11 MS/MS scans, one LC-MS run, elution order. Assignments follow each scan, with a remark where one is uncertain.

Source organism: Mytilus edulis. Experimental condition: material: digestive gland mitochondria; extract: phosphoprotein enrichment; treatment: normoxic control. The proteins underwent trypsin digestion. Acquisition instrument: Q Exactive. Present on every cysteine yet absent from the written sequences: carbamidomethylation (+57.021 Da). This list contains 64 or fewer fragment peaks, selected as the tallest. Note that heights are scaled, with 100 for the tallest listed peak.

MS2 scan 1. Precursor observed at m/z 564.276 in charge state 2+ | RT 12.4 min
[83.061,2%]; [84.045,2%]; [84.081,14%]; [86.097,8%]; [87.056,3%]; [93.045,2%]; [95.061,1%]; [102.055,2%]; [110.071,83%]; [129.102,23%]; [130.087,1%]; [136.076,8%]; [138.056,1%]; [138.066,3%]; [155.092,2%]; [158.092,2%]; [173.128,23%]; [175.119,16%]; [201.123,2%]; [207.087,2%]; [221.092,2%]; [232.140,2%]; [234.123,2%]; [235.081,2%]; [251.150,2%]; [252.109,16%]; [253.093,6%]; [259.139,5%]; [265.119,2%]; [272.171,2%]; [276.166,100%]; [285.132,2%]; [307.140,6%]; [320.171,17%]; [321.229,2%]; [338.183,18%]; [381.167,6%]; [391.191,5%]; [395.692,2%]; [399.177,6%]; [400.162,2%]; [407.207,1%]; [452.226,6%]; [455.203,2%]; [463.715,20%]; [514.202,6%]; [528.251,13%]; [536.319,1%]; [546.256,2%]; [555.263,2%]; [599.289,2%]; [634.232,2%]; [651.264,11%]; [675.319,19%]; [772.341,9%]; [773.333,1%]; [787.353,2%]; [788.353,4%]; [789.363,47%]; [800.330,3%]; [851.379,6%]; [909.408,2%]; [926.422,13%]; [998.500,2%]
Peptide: SLHNFHDTR selected as M+1
Match probability: 0.90
Modifications: none
Bond coverage: 7 of 8
Stretches of unproven order: S1-L2
Peak identities: [(86.097, "imm L/I"), (87.056, "imm N"), (110.071, "imm H"), (158.092, "y1-NH3"), (173.128, "a2"), (175.119, "y1"), (201.123, "b2"), (251.150, "internal LH"), (252.109, "internal HN"), (253.093, "internal HD"), (259.139, "y2-NH3"), (276.166, "y2"), (285.132, "internal FH"), (320.171, "b3-H2O"), (338.183, "b3"), (391.191, "y3"), (399.177, "internal HNF"), (400.162, "internal FHD"), (452.226, "b4"), (455.203, "y7-NH3 2+"), (463.715, "y7 2+"), (514.202, "internal NFHD"), (528.251, "y4"), (555.263, "prec-NH3 2+"), (599.289, "b5"), (675.319, "y5"), (772.341, "y6-NH3"), (789.363, "y6"), (851.379, "b7"), (926.422, "y7")]

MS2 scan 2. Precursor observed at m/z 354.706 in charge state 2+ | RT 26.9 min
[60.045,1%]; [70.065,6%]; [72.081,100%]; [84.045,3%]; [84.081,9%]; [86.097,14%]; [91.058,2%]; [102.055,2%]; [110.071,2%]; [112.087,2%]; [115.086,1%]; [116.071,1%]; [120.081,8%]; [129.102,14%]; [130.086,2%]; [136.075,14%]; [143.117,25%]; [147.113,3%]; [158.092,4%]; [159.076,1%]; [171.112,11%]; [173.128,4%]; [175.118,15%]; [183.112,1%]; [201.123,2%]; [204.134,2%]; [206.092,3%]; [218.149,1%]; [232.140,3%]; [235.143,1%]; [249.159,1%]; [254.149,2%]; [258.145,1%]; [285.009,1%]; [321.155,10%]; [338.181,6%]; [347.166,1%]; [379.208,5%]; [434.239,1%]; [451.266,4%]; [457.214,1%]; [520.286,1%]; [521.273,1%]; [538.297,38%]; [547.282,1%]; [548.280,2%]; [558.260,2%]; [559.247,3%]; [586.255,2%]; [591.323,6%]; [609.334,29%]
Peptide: unidentified

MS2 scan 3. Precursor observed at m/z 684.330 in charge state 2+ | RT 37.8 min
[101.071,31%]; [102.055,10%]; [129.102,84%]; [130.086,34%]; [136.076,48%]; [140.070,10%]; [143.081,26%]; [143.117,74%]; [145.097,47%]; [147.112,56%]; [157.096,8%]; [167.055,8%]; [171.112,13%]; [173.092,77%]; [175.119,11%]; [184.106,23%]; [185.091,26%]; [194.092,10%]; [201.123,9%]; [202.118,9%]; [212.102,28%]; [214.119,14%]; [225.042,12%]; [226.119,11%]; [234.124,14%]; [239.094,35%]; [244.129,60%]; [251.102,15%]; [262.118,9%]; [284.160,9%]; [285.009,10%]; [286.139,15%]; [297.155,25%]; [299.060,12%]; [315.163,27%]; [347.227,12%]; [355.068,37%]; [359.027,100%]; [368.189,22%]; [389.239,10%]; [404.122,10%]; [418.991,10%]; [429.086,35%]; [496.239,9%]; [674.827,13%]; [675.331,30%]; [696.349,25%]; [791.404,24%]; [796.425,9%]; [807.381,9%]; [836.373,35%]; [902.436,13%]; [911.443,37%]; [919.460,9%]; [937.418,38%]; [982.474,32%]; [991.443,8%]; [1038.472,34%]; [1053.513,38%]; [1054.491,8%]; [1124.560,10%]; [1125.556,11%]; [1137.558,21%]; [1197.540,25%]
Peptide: unassigned

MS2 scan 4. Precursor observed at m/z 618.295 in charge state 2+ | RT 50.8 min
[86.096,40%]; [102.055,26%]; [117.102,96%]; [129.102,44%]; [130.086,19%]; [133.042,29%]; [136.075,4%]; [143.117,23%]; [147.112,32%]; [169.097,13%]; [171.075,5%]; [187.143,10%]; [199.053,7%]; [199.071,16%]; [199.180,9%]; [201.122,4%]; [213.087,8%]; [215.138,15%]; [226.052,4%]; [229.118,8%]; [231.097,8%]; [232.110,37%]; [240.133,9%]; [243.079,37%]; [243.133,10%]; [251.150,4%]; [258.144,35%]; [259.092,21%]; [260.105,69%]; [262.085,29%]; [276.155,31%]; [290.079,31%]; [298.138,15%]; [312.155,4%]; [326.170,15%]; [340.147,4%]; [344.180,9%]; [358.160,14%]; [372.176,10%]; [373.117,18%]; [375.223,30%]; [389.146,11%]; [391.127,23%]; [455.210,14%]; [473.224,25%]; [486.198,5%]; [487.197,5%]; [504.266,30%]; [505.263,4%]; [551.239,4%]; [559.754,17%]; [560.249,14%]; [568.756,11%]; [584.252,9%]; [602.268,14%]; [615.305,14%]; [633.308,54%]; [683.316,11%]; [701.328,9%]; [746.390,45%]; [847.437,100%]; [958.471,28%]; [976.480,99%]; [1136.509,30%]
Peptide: none found

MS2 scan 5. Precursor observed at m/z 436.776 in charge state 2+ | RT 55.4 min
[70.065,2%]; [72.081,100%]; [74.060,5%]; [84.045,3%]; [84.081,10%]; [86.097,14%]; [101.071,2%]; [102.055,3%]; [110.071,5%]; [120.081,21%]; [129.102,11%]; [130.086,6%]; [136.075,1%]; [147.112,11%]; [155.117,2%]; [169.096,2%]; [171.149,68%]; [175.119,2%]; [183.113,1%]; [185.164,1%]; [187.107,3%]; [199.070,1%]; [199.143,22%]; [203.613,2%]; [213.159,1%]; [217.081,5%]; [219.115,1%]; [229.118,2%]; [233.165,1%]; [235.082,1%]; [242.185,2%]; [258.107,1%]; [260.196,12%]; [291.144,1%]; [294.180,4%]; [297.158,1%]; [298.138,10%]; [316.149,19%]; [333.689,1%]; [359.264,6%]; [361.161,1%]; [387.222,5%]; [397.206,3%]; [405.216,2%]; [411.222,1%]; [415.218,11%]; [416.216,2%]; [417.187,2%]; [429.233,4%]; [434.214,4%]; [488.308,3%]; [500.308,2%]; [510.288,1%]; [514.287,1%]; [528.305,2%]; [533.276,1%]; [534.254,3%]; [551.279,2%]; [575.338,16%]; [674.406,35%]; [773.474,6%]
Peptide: VVVLTVDK
Match probability: 0.60
Could also be: VESIALIK (0.10); something unlisted (0.30)
Peak identities (first sequence): [(72.081, "imm V"), (74.060, "imm T"), (84.081, "imm K-NH3"), (86.097, "imm L/I"), (129.102, "y1-H2O"), (130.086, "y1-NH3"), (147.112, "y1"), (171.149, "a2"), (185.164, "internal VL-CO"), (199.143, "b2"), (213.159, "internal VL"), (298.138, "internal TVD-H2O"), (316.149, "internal TVD"), (429.233, "internal LTVD"), (575.338, "y5"), (674.406, "y6"), (773.474, "y7")]

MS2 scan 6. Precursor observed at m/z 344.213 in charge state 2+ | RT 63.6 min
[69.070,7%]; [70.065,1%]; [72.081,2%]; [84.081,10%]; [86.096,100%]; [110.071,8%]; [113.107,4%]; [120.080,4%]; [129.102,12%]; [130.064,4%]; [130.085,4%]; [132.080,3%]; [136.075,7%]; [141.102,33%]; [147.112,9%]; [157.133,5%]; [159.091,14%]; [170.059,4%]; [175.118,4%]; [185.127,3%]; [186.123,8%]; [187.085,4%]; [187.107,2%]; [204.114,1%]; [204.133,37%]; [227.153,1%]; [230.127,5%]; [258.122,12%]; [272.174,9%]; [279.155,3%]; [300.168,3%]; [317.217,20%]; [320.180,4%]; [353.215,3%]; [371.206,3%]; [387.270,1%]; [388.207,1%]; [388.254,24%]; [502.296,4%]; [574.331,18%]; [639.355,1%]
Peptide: unknown

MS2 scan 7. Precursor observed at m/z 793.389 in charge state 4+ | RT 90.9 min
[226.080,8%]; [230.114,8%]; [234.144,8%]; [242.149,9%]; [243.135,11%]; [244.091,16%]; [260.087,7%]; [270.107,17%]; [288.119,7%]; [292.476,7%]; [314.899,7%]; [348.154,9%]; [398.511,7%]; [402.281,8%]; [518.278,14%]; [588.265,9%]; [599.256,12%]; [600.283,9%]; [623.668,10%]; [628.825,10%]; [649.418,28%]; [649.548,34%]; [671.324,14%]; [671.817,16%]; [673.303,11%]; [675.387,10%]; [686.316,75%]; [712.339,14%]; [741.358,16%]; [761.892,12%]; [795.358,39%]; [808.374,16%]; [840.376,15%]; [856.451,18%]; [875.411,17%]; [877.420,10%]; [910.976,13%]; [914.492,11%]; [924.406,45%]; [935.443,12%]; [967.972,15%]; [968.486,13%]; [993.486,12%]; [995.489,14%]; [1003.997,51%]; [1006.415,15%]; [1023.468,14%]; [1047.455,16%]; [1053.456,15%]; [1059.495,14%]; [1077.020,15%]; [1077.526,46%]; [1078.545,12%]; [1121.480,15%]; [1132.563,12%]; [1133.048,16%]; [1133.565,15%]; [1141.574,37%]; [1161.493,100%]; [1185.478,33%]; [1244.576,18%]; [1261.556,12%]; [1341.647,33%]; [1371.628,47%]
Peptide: unassigned

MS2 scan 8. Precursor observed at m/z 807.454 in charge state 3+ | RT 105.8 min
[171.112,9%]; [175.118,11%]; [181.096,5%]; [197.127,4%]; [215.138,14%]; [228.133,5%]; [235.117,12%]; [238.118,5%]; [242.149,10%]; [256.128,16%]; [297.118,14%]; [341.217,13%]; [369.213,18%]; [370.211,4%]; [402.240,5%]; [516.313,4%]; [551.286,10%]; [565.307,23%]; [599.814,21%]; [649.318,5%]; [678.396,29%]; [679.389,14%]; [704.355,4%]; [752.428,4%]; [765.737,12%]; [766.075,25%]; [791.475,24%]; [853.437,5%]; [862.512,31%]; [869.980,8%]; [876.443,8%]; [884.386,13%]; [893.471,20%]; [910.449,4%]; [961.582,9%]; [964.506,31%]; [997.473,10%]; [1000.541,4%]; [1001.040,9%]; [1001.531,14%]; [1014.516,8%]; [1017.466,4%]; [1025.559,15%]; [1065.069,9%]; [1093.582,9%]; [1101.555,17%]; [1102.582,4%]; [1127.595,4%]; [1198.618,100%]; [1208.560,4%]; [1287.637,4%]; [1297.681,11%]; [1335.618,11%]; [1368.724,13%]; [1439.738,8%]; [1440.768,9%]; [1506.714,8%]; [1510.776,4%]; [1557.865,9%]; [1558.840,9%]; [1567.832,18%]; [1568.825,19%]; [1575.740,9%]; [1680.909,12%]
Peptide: unassigned

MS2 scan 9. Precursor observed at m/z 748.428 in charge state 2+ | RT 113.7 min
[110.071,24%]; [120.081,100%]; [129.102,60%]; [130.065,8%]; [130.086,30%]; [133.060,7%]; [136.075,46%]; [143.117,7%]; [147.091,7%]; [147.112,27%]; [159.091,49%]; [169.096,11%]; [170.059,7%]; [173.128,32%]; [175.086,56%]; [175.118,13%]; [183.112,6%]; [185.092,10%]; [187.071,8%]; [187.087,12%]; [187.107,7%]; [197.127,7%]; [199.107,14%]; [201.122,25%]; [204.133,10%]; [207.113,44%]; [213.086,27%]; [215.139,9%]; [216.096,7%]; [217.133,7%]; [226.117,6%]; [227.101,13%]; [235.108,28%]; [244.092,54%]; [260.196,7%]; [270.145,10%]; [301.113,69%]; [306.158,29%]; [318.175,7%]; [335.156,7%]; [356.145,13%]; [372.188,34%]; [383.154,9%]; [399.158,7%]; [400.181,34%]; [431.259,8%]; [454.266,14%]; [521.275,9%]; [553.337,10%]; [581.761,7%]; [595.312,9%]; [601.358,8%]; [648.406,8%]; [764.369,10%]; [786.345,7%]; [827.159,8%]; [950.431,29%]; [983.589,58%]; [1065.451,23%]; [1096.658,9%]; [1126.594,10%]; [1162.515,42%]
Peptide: no confident match

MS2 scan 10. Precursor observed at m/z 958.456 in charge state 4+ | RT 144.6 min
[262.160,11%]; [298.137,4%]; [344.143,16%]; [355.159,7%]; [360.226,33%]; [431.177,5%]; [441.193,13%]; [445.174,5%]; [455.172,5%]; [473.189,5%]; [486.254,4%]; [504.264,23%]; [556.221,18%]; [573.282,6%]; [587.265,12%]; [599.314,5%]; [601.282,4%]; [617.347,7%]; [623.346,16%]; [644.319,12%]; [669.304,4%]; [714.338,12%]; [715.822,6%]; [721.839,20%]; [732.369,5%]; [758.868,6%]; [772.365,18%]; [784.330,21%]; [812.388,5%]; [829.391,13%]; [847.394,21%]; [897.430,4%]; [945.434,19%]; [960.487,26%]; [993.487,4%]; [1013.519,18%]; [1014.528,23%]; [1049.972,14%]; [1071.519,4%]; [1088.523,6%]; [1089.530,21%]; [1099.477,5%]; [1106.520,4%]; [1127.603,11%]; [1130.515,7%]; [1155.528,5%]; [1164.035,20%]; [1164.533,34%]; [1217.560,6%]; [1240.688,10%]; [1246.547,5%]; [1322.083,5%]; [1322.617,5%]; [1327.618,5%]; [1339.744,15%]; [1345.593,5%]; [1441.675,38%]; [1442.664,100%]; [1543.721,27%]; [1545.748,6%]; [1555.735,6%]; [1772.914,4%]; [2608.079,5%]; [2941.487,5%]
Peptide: no reliable match

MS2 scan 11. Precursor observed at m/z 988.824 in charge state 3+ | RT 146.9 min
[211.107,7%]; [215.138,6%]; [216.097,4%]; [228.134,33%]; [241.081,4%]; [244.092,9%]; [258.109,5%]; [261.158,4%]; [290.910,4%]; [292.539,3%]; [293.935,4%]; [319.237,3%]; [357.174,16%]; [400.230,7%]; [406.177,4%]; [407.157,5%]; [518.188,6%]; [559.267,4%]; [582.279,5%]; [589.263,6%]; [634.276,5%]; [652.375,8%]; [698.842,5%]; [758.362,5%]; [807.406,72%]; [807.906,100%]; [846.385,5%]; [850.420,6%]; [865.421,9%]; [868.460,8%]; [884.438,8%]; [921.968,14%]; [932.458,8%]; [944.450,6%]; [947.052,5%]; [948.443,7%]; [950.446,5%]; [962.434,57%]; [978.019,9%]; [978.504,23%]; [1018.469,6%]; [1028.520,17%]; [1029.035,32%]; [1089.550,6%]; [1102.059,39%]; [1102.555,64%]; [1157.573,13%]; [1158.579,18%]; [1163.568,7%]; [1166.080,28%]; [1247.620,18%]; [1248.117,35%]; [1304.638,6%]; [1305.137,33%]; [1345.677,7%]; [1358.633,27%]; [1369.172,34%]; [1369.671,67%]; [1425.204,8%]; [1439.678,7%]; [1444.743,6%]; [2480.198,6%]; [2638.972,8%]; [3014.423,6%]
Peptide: none found